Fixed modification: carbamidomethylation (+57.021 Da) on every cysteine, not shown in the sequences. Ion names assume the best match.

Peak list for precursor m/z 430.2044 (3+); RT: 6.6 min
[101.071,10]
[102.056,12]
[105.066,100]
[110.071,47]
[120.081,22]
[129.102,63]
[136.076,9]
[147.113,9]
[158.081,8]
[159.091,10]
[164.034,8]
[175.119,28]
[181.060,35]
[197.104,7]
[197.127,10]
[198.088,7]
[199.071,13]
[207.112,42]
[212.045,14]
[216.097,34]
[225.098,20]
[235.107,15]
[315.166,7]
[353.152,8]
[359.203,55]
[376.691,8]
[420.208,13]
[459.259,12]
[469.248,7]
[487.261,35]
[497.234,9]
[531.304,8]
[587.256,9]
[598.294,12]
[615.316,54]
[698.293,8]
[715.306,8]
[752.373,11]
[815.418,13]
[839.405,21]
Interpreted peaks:
101.071,immonium Q
110.071,immonium H
120.081,immonium F
175.119,y(1)
197.104,internal SH-CO
198.088,b(2)-H2O
199.071,b(2)-NH3
207.112,internal SF-CO
216.097,b(2)
225.098,internal SH
235.107,internal SF
359.203,y(3)
376.691,y(6)++
420.208,y(7)++
469.248,y(4)-H2O
487.261,y(4)
598.294,y(5)-NH3
615.316,y(5)
752.373,y(6)
839.405,y(7)
Putative peptide: SQSFSHQQPSR
Estimated confidence: firm
Error: -3.3 ppm; Matched intensity: 56%; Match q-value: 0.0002; From protein: Trafficking protein particle complex subunit 14 (Trappc14, Q3UTZ3); Protein positions: 515-525; Organism: Mus musculus; Order not fixed by the main ion series: S1-Q2, S3-F4, P9-S10

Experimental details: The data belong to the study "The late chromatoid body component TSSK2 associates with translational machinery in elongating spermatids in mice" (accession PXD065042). The sample comes from Mus musculus. The study asks what the late chromatoid body does in elongating mouse spermatids, by identifying proteins that interact with its marker kinase TSSK2. TSSK2 complexes were immunoprecipitated from adult mouse testis lysate in two replicates and compared with a control mouse IgG immunoprecipitation by LC-MS/MS. The sample: strain: C57BL/6; material: testis lysate; treatment: anti-TSSK2 immunoprecipitation; extract: co-immunoprecipitation on Protein G beads. The proteins had been digested by trypsin. Fragmentation was carried out by HCD, with Q Exactive HF as the instrument.